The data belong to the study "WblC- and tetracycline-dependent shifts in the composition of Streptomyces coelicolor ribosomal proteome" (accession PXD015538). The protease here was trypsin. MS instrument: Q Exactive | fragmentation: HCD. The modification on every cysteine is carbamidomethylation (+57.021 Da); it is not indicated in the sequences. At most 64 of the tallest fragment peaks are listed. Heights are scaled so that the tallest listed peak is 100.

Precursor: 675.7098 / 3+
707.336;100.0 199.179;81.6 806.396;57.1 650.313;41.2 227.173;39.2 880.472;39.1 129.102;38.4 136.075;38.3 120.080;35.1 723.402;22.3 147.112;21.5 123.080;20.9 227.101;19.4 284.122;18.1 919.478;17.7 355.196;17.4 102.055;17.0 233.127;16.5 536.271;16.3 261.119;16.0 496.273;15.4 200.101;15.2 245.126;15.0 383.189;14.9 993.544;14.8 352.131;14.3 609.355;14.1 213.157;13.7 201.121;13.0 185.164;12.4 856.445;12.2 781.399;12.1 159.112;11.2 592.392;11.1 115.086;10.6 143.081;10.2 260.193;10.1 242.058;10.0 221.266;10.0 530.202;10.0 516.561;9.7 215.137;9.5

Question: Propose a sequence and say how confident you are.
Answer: {"ILAAEPDAVLLIVGGGPYEK": 0.99}

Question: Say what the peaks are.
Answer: 147.112 (y1 +K), 536.271 (y4 +PYE), 650.313 (y6 +GG), 707.336 (y7 +G), 806.396 (y8 +V), 919.478 (y9 +I), 227.173 (b2 +IL), 781.399 (b8), 880.472 (b9 +V), 993.544 (b10 +L), 129.102 (y1-H2O), 199.179 (a2), 115.086 (int(AA-CO)), 143.081 (int(AA)), 185.164 (int(VL-CO)), 213.157 (int(VL)), 227.101 (int(EP)), 284.122 (int(PDA)), 383.189 (int(PDAV)), 496.273 (int(PDAVL)), 609.355 (int(PDAVLL)), 102.055 (imm(E)), 136.075 (imm(Y))